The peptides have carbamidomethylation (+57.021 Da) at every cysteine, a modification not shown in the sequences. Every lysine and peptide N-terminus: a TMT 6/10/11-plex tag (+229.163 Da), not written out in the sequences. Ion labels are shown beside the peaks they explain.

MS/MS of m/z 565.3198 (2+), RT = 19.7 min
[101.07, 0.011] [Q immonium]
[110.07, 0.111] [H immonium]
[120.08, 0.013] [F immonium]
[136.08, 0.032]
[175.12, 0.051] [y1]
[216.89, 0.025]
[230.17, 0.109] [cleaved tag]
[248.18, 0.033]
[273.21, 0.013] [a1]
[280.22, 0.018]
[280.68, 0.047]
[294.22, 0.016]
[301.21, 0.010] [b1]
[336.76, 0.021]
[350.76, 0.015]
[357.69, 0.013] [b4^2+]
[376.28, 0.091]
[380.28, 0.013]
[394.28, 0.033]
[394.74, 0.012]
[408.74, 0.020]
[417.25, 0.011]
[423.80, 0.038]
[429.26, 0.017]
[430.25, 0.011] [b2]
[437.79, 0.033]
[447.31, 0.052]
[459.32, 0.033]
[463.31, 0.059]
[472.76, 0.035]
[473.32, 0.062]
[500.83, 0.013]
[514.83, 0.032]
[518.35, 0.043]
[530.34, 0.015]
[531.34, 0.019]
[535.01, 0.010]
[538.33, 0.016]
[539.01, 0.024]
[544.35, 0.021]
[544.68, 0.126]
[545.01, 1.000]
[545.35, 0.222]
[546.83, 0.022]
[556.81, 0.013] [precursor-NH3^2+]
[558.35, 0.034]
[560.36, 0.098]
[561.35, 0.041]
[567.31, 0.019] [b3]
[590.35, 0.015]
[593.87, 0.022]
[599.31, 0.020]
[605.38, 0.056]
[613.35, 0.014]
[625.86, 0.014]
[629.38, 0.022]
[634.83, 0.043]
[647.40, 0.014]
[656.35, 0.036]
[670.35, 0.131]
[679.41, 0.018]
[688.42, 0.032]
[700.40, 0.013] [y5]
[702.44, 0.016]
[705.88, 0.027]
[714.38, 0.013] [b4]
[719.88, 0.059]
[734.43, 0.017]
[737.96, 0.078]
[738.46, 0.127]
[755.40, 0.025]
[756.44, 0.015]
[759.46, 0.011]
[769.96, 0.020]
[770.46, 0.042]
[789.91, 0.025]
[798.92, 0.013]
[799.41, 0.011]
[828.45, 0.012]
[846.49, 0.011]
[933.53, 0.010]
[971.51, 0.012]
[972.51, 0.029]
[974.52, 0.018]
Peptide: AEHFLQR (90%)
Molecular formula: C48[13C]4H81N14[15N]O13
Theoretical neutral mass: 1128.6243 Da
Error: +0.7 ppm
Share of listed intensity explained: 10%
Bond coverage: 5 of 6
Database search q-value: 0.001
Protein match: Exostosin-like 2 (Extl2, F7F8T0)
Location: 287-293
Organism: Rattus norvegicus
Residues the ladder does not order: L5-Q6

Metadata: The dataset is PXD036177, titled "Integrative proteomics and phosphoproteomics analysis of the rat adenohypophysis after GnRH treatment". Source organism: Rattus norvegicus. Sample conditions: material: adenohypophysis; multiplexed conditions: negative control and GnRH (gonadorelin) treated. Enzyme used for proteolysis: trypsin. Mass spectrometer: Q Exactive HF. Fragmentation method: HCD.